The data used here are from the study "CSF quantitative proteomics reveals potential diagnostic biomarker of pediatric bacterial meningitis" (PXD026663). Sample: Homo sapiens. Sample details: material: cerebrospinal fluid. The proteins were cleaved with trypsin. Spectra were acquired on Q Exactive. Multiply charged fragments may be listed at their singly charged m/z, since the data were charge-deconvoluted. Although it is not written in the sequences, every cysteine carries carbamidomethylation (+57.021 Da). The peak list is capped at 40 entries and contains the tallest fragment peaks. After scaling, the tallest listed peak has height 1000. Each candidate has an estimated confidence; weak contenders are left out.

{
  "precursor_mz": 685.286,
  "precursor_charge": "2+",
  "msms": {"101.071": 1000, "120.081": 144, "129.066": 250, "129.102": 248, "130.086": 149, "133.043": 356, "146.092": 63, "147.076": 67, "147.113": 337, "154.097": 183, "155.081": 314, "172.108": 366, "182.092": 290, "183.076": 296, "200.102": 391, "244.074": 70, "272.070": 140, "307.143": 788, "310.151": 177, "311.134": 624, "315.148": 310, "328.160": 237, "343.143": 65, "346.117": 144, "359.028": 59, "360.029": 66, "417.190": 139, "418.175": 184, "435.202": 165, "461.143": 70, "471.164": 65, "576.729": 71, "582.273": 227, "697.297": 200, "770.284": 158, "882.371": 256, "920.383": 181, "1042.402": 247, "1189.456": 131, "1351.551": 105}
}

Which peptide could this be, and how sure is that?
QAQCGQDFQCK
Confidence: 99%

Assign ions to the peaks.
| m/z | ion |
|---|---|
| 101.07 | a1 |
| 120.08 | Imm-F |
| 129.10 | y1-18 |
| 130.09 | y1-17 |
| 133.04 | Imm-C(cam) |
| 147.11 | y1 |
| 172.11 | a2 |
| 182.09 | b2-18 |
| 183.08 | b2-17 |
| 200.10 | b2 |
| 307.14 | y2 |
| 310.15 | b3-18 |
| 311.13 | b3-17 |
| 328.16 | b3 |
| 346.12 | internal QCG |
| 417.19 | y3-18 |
| 418.18 | y3-17 |
| 435.20 | y3 |
| 461.14 | internal CGQD |
| 471.16 | b4-17 |
| 576.73 | y9-18^2 |
| 582.27 | y4 |
| 697.30 | y5 |
| 770.28 | b7-18 |
| 882.37 | y7 |
| 1042.40 | y8 |